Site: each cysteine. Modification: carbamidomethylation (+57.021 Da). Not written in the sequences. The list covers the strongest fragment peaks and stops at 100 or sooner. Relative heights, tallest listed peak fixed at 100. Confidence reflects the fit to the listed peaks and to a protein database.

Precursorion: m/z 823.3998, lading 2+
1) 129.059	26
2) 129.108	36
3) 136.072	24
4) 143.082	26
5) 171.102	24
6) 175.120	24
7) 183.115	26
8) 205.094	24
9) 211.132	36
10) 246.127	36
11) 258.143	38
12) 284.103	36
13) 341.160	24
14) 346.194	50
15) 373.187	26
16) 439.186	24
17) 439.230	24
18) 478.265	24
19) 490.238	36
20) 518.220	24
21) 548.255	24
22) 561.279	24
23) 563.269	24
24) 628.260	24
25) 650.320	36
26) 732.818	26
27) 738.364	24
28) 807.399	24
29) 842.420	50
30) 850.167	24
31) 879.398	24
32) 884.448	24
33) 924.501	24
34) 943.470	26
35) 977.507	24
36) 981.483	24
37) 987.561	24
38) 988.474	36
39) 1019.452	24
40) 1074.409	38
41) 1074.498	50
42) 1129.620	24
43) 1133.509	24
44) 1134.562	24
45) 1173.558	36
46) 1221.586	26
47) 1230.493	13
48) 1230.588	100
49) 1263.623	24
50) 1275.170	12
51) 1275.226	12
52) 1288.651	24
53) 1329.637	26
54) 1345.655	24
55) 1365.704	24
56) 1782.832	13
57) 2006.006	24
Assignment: ATGSVGVMTYDLFER
ID confidence: 99%
Molecular formula: C72H112N18O24S | Theoretical neutral mass: 1644.7818 Da | Precursor mass error: +2.0 ppm | Share of listed intensity explained: 19% | Bond coverage: 7 of 14 | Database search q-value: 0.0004 | Neutral mass: 1644.785 Da
Peak annotations:
ion	m/z
y1+	175.120
y6+	842.420
y7+	943.470
y8+	1074.498
y9+	1173.558
y10+	1230.588
y11+	1329.637

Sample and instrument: Sample origin: Cyprinus carpio. The sample: material: skin mucus; treatment: Ichthyophthirius multifiliis exposure by cohabitation; time: 9 days post-exposure; group: exposed 9 days. The digestion used trypsin. Acquired on TripleTOF 5600.